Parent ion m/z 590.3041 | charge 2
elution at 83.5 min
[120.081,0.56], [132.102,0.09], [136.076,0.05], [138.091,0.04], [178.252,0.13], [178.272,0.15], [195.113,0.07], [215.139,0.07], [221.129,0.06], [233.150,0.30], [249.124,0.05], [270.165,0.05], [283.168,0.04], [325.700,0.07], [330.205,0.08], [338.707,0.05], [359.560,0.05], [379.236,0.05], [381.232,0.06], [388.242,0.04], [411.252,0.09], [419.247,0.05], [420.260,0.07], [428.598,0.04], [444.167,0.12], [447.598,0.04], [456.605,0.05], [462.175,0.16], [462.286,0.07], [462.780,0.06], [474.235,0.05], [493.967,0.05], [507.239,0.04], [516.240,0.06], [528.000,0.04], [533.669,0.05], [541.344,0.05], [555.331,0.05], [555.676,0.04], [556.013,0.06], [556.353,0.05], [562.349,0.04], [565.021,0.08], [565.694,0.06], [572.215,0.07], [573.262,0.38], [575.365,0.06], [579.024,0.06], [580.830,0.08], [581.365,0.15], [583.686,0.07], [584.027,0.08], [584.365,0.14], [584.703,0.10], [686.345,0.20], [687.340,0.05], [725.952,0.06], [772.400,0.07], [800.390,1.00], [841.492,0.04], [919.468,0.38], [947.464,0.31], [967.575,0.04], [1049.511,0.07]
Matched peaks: b7 at 800.390, imm. F at 120.081, b5 at 573.262, a8 at 919.468, b8 at 947.464, y2 at 233.150, b6 at 686.345, y1 at 132.102, y2-H2O at 215.139, int FT-CO at 221.129, b9-NH3(2+) at 516.240, b8(2+) at 474.235, int FT at 249.124
Candidate: DRVSDINFTL [confident]
Precursor mass error: +0.4 ppm
Share of listed intensity explained: 51%
Cleavages seen: 5 of 9
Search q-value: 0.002
Observed mass: 1178.594 Da
Residues the ladder does not order: D1-D5

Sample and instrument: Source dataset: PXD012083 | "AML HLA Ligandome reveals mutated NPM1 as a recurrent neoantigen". The material is from Homo sapiens. No protease step here; the peptides were measured undigested. For these spectra the fragmentation method was HCD.